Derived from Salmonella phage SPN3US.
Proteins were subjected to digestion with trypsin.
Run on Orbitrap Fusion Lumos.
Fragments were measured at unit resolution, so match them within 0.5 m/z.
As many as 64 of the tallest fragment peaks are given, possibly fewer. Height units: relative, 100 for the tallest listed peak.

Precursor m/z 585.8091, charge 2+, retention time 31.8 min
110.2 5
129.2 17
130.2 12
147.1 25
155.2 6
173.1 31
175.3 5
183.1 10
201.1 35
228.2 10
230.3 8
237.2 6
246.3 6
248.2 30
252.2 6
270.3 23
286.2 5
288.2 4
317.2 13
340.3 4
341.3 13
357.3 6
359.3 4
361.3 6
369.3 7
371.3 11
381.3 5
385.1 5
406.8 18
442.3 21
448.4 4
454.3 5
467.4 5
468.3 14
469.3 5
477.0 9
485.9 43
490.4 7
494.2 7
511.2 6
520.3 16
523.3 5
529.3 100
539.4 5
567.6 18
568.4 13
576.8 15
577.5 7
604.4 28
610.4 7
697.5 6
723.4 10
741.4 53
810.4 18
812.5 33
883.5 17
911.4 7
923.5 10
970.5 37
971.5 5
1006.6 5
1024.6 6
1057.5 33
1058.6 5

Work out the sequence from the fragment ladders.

The precursor ion (m/z 585.8091, charge 2+) has a neutral mass of 1169.604 Da.

For the y series, read from the C-terminus and start from water plus a proton (19.018):
y1 147.1: +128.1 = K/Q
y2 248.2: +101.1 = T
y3 361.3: +113.1 = L/I
y4 490.4: +129.1 = E
y5 604.4: +114.0 = N
y6 741.4: +137.0 = H
y7 812.5: +71.1 = A
y8 883.5: +71.0 = A
y9 970.5: +87.0 = S
y10 1057.5: +87.0 = S
From the end of the y ladder to the whole peptide (MH+): 113.1 = L/I

b ladder as read from the N-terminus, with a proton (1.007) as the base:
b2 201.1: +200.1 = a gap that could be A + E, or L/I + S, or T + V
b3 288.2: +87.1 = S
b4 359.3: +71.1 = A
b? 810.4: +451.1 = a gap of unknown composition
b? 923.5: +113.1 = L/I
b? 1024.6: +101.1 = T
End of the b ladder to MH+ - H2O: 128.0 = K/Q

The spectrum is assigned to ISSAAHNELTK, calculated mass 1169.604 Da. These steps cannot tell L from I or K from Q.

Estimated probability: 0.99
Fragment matches: 529.3 [y10^2]; 741.4 [y6]; 485.9 [y9^2]; 970.5 [y9]; 201.1 [b2]; 812.5 [y7]; 1057.5 [y10]; 173.1 [a2]; 248.2 [y2]; 604.4 [y5]; 147.1 [y1]; 270.3 [b3-18]; 442.3 [y8^2]; 406.8 [y7^2]; 810.4 [b8]; 129.2 [y1-18]; 883.5 [y8]; 520.3 [y10-18^2]; 576.8 [p-18^2]; 341.3 [b4-18 or b7^2]; 371.3 [y6^2]; 723.4 [y6-18]; 183.1 [b2-18]; 923.5 [b9]; 477.0 [y9-18^2]; 490.4 [y4]; 361.3 [y3]; 1024.6 [b10]; 539.4 [a6]; 110.2 [Imm-H]; 1006.6 [b10-18]; 971.5 [y9 iso1]; 1058.6 [y10 iso1]; 359.3 [b4]; 288.2 [b3]